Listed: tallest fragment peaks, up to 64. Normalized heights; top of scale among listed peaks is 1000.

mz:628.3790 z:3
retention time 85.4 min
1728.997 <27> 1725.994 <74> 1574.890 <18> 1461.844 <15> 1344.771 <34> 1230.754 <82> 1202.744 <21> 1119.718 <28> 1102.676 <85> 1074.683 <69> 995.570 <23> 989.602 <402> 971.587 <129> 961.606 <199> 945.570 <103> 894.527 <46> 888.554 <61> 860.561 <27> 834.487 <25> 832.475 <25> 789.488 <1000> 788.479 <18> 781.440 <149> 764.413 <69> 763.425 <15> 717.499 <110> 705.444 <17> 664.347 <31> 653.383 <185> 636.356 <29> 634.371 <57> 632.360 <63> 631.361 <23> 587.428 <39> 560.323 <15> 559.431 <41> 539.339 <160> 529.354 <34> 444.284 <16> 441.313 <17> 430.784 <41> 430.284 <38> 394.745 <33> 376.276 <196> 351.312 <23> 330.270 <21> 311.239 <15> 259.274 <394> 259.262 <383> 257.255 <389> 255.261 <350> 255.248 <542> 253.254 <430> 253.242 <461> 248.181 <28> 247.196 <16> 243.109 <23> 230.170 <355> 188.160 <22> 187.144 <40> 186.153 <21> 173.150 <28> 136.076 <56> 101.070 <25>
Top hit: [TMT6plex]-K[TMT6plex]SDVTIQNYK[TMT6plex]
Estimated probability: 99%
Competing matches: nothing close
PTMs: a TMT 6/10/11-plex tag on the N-terminus, a TMT 6/10/11-plex tag on K1 and a TMT 6/10/11-plex tag on K10
Chemical formula: C76[13C]12H146N17[15N]3O24
Calculated mass: 1882.1132 Da
Matched intensity: 45%
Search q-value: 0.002
Neutral mass: 1882.115 Da
Peptide ends: one end was not made by the enzyme
Order taken from the database: S2-D3
Peak assignments:
b3	789.488
b5	989.602
intact tag	230.170
a5	961.606
y1	376.276
y3	653.383
y2	539.339
y4	781.440
b5-H2O	971.587
b6	1102.676
b7	1230.754
y4-NH3	764.413
b4	888.554
Y immonium	136.076
y5	894.527
a1	559.431
b1	587.428
y3-NH3	636.356
a4	860.561
Q immonium	101.070
y6	995.570
a7	1202.744
y4-H2O	763.425

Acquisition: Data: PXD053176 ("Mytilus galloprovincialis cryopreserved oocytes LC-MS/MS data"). Derived from Mytilus galloprovincialis. The study tests how two cryoprotectants, dimethyl sulfoxide and ethylene glycol, affect Mediterranean mussel oocytes, either alone with flash freezing or followed by monitored slow freezing, against seawater controls. Oocytes from four females were split into five treatments. The 20 samples were TMT-labelled and pooled, so each run holds a mix of conditions. Recorded for this sample: material: oocytes; multiplexed conditions: seawater control, DMSO 1.5 M, ethylene glycol 1.5 M, each cryoprotectant with flash freezing or monitored slow freezing; fraction: 6. Protein digestion was performed with trypsin. Acquisition was done on LTQ Orbitrap Elite.